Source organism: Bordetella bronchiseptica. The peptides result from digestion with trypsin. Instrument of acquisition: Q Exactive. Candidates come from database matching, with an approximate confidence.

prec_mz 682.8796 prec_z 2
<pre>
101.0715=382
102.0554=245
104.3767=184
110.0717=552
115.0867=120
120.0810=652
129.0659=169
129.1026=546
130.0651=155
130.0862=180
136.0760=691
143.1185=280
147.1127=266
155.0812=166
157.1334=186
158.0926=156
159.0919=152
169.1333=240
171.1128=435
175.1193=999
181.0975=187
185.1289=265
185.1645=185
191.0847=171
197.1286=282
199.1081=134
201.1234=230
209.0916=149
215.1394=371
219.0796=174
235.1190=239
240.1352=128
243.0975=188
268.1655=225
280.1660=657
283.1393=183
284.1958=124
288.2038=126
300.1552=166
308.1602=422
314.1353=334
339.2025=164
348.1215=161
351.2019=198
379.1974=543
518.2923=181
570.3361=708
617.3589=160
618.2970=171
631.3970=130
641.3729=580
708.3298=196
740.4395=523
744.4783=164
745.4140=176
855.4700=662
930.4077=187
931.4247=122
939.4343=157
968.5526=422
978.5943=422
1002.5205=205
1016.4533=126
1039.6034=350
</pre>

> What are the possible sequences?
EPVALDVAPGQIR
Posterior probability: 99%

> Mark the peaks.
ion	m/z
y1 +R	175.1193
y2 +I	288.2038
y5 +PGQ	570.3361
y6 +A	641.3729
y7 +V	740.4395
y8 +D	855.4700
y9 +L	968.5526
y1-17	158.0926
b2-18	209.0916
b3-18	308.1602
b4-18	379.1974
a1	102.0554
a2	199.1081
PVA internal	268.1655
PGQ internal	283.1393
VAL internal	284.1958
ALD internal	300.1552
imm(Q)	101.0715

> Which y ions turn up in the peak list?
y1, y2, y5, y6, y7, y8 and y9.

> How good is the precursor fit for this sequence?
The deviation from the calculated m/z of 682.8803 is -1.0 ppm.